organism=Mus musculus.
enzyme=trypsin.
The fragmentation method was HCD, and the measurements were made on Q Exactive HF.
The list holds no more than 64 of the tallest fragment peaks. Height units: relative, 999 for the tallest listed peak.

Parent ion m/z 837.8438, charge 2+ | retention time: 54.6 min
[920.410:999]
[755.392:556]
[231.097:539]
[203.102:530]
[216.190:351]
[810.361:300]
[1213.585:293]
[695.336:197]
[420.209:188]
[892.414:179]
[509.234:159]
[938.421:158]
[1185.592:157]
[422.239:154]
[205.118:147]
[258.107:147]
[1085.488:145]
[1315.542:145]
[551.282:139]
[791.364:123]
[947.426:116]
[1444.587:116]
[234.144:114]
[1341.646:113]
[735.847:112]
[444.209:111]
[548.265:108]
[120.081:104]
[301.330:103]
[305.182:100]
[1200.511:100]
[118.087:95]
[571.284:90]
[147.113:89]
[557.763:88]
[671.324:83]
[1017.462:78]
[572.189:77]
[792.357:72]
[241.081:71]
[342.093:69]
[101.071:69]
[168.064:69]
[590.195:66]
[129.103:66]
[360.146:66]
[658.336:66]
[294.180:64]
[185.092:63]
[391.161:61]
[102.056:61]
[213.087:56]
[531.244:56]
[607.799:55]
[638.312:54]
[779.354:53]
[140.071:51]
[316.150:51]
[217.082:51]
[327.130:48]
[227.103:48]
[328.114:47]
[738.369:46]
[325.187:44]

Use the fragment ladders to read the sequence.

In neutral form, the 2+ precursor at m/z 837.8438 has a mass of 1673.673 Da.

From a start of water plus a proton (19.018), the y ions read from the C-terminal end:
y1 147.113: +128.095 = K
y2 234.144: +87.031 = S
y3 305.182: +71.038 = A
y4 420.209: +115.027 = D
y5 548.265: +128.056 = Q
y6 695.336: +147.071 = F
y7 810.361: +115.025 = D
y8 938.421: +128.060 = Q
y9 1085.488: +147.067 = F
y10 1200.511: +115.023 = D
y11 1315.542: +115.031 = D
y12 1444.587: +129.045 = E
Going from the last y ion to the whole peptide (MH+): 230.09 = a mass that would fit E + T, or M + V

Reading from the N-terminal end, the b series starts at a proton (1.007):
b2 231.097: +230.090 = a mass that would fit E + T, or M + V
b(n) 590.195: +359.098 = unidentified residues

Combined: [230.090 Da]EDDFQDFQDASK. These steps give only the mass of each gap.

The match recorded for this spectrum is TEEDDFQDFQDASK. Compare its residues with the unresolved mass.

TE weighs 230.090, for the gap of 230.090.
Calculated mass 1673.669 Da; observed 1673.673 Da.

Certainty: very high, 99%
Identified fragments: 920.410 y8-H2O | 231.097 b2 | 203.102 a2 | 810.361 y7 | 695.336 y6 | 420.209 y4 | 938.421 y8 | 1085.488 y9 | 1315.542 y11 | 1444.587 y12 | 234.144 y2 | 548.265 y5 | 120.081 imm F | 305.182 y3 | 1200.511 y10 | 147.113 y1 | 572.189 b5-H2O | 792.357 y7-H2O | 101.071 imm Q | 590.195 b5 | 129.103 y1-H2O | 391.161 internal DFQ | 102.056 imm E | 213.087 b2-H2O | 531.244 y5-NH3